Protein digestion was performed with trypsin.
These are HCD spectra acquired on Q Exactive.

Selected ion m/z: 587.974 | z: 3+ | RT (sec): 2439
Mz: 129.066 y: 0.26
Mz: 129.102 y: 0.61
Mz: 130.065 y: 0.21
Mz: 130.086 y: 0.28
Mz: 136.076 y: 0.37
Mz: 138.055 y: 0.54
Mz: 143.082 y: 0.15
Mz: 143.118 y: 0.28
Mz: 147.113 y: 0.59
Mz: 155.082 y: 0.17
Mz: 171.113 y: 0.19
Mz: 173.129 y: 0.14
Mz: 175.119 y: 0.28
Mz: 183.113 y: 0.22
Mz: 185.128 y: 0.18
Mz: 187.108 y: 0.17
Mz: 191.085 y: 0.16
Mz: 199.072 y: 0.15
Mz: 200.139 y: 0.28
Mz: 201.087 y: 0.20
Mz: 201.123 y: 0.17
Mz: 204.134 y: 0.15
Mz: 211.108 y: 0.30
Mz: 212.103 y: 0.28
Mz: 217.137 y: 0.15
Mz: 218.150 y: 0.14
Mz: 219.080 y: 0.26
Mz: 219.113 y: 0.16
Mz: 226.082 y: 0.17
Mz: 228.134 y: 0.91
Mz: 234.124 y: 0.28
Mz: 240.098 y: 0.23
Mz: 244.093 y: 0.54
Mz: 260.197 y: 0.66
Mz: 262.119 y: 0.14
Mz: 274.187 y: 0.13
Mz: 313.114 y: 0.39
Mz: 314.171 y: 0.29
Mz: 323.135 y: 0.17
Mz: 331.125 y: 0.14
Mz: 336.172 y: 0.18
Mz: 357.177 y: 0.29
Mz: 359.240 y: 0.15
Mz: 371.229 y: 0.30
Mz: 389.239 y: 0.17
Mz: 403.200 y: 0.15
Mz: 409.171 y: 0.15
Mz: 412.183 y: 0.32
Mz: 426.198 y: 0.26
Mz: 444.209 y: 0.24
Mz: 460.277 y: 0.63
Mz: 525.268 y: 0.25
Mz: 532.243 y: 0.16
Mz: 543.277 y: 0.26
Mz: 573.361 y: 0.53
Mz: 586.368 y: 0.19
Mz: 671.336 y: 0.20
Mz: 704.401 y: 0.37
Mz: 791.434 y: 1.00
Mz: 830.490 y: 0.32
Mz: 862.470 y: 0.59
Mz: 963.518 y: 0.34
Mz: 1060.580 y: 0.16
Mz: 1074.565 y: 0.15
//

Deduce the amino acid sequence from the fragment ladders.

Precursor m/z = 587.974, charge = 3+, neutral mass = 1760.900 Da.

y ladder, starting at 19.018 for water plus a proton, read from the C-terminus:
y1 147.113: +128.095 = K
y2 260.197: +113.084 = L/I
y3 389.239: +129.042 = E
y4 460.277: +71.038 = A
y5 573.361: +113.084 = L/I
y6 704.401: +131.040 = M
y7 791.434: +87.033 = S
y8 862.470: +71.036 = A
y9 963.518: +101.048 = T
MH+ minus the last y ion: 798.39 = a stretch that the mass alone does not identify

b ions: N-terminus first, starting mass one proton (1.007):
b2 228.134: +227.127 = a gap that could be A + R, or L/I + N, or Q + V
b3 357.177: +129.043 = E
b4 444.209: +87.032 = S
b5 543.277: +99.068 = V
b6 671.336: +128.059 = Q

Joining the ladders at b 671.336 and y 963.518: 128.06 = Q

Result: <gap 227.127>ESVQQTASMLAELK, incomplete where a mass is shown. Leu and Ile weigh the same, so both are written L.

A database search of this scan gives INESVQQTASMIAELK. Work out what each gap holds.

227.127: IN, 227.127 by calculation
Whole peptide: calculated 1760.898 Da, measured 1760.900.

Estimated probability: 0.99
Marked peaks:
147.11 y1 +K
260.20 y2 +L
389.24 y3 +E
460.28 y4 +A
573.36 y5 +I
704.40 y6 +M
791.43 y7 +S
862.47 y8 +A
963.52 y9 +T
228.13 b2 +IN
357.18 b3 +E
444.21 b4 +S
543.28 b5 +V
671.34 b6 +Q
129.10 y1-H2O
130.09 y1-NH3
371.23 y3-H2O
211.11 b2-NH3
426.20 b4-H2O
525.27 b5-H2O
200.14 a2
185.13 int IA
187.11 int SV
191.09 int SM-CO
201.09 int AE
219.08 int SM
226.08 int NE-H2O
244.09 int NE
313.11 int NES-H2O
314.17 int IAE
331.13 int NES
403.20 int ASMI